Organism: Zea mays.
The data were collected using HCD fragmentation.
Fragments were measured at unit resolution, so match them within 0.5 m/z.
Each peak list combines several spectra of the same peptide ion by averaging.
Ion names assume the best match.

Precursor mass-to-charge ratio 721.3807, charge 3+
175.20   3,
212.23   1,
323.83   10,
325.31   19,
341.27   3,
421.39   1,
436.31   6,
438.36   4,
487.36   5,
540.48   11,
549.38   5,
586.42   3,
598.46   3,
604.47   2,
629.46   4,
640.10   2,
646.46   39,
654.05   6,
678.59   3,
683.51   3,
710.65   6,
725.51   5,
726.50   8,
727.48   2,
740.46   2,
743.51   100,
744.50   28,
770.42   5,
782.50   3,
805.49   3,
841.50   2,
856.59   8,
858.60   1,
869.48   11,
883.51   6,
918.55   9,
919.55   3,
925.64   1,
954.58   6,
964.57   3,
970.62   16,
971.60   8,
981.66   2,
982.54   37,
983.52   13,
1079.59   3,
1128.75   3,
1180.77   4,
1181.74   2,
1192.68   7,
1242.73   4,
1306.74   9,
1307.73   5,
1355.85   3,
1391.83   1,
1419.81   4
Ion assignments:
175.20	y1
323.83	y6++
341.27	b4-H2O
436.31	y4
540.48	b10++
549.38	y5
629.46	y6-NH3
646.46	y6
654.05	b12++
710.65	b13++
725.51	y7-H2O
726.50	y7-NH3
727.48	y7-NH3 iso1
740.46	b7
743.51	y7
744.50	y7 iso1
856.59	y8
869.48	b8
954.58	a9
964.57	b9-H2O
970.62	y9
971.60	y9 iso1
982.54	b9
983.52	b9 iso1
1079.59	b10
1180.77	y11
1181.74	y11 iso1
1192.68	b11
1306.74	b12
1307.73	b12 iso1
1419.81	b13
Leading candidate: VTTGHPM(ox)ELPINLPPLSSSR
Match probability: 99%
Modified residues: oxidation on M7
Explained intensity: 81%
Backbone bonds with an ion: 11 of 19
Residues whose order the peaks leave open: V1-M7